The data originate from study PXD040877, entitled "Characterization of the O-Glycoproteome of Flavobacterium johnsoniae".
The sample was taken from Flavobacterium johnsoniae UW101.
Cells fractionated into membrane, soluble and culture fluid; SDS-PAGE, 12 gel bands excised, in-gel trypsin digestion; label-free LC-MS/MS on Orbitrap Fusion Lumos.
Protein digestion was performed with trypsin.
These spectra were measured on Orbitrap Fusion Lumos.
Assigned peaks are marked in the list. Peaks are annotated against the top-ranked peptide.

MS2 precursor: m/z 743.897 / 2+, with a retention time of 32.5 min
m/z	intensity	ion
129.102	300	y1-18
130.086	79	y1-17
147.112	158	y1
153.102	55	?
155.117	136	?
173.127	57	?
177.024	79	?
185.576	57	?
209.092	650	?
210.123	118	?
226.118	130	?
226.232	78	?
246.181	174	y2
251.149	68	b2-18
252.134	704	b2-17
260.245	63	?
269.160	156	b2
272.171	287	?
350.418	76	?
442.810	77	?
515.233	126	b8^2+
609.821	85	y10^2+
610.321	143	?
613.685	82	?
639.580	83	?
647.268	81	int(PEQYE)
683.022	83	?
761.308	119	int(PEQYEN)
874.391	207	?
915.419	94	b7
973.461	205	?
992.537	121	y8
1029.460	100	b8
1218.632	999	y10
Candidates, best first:
* [Delta:H(2)C(2)]-NKPEQYENIVVK, 0.85
Mods: an acetaldehyde adduct on the N-terminus
Backbone bonds with an ion: 6 of 11
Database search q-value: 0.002
From protein: Transporter, hydrophobe/amphiphile efflux-1 (HAE1) family (Fjoh_3227, A5FEW6)
Protein positions: 240-251
Species: Flavobacterium johnsoniae
Measured neutral mass: 1485.779 Da
Order not fixed by the main ion series: N1-K2, P3-E4, Q5-E7, I9-V10